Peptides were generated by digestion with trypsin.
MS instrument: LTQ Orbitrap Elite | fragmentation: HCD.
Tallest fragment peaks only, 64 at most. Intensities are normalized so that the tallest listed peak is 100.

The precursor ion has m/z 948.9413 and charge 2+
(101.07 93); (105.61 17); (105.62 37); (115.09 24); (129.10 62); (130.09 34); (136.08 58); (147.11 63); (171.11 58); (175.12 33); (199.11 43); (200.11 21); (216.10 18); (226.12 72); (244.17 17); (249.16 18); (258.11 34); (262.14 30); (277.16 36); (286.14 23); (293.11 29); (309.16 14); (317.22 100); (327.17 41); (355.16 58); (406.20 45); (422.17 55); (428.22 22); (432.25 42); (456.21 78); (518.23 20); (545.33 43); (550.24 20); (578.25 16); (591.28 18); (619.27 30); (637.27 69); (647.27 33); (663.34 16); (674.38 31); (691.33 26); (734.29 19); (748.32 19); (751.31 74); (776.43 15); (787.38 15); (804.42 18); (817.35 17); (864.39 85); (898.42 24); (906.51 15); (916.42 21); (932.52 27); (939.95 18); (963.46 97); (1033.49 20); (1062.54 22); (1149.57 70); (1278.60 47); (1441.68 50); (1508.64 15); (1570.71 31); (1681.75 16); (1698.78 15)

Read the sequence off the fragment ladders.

A neutral mass of 1895.868 Da follows from the precursor at m/z 948.9413 with charge 2+.

Start at 19.018 (water plus a proton) and follow the y series from the C-terminus:
y1 147.11: +128.09 = K
y2 262.14: +115.03 = D
y3 422.17: +160.03 = C(+57.02)
y4 550.24: +128.07 = Q
y5 637.27: +87.03 = S
y6 751.31: +114.04 = N
y7 864.39: +113.08 = L/I
y8 963.46: +99.07 = V
y9 1062.54: +99.08 = V
y10 1149.57: +87.03 = S
y11 1278.60: +129.03 = E
y12 1441.68: +163.08 = Y
y13 1570.71: +129.03 = E
y14 1698.78: +128.07 = Q
Remainder from the last y ion to MH+: 198.10 = a gap that may be P + T (this step gives no order)

The b series is read from the N-terminus and starts from a proton (1.007):
b2 199.11: +198.10 = a gap that may be P + T (this step gives no order)
b3 327.17: +128.06 = Q
b4 456.21: +129.04 = E
b5 619.27: +163.06 = Y
b6 748.32: +129.05 = E
b ion 1033.49: +285.17 = a gap of unknown composition

Together the steps give (198.10 Da)QEYESVVLNSQC[Carbamidomethyl]DK, with each open stretch written as its mass. Mass does not tell L from I, so L stands for either.

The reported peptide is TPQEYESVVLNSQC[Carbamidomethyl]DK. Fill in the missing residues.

Gap 198.10 -> TP (198.100)
The whole peptide comes to 1895.857 Da, against 1895.868 measured.

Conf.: very high
Assignments: Q immonium at 101.07, y1-H2O at 129.10, y1-NH3 at 130.09, Y immonium at 136.08, y1 at 147.11, a2 at 171.11, b2 at 199.11, internal-SQ at 216.10, internal-PQ at 226.12, internal-QE at 258.11, y2 at 262.14, internal-EY at 293.11, b3-H2O at 309.16, b3 at 327.17, internal-PQE at 355.16, y3 at 422.17, a4 at 428.22, b4 at 456.21, internal-PQEY at 518.23, y4 at 550.24, a5 at 591.28, b5 at 619.27, y5 at 637.27, internal-PQEYE at 647.27, b6 at 748.32, y6 at 751.31, b7-H2O at 817.35, y7 at 864.39, y15++ at 898.42, b8-H2O at 916.42, p-H2O++ at 939.95, y8 at 963.46, b9 at 1033.49, y9 at 1062.54, y10 at 1149.57, y11 at 1278.60, y12 at 1441.68, y13 at 1570.71, y14-NH3 at 1681.75, y14 at 1698.78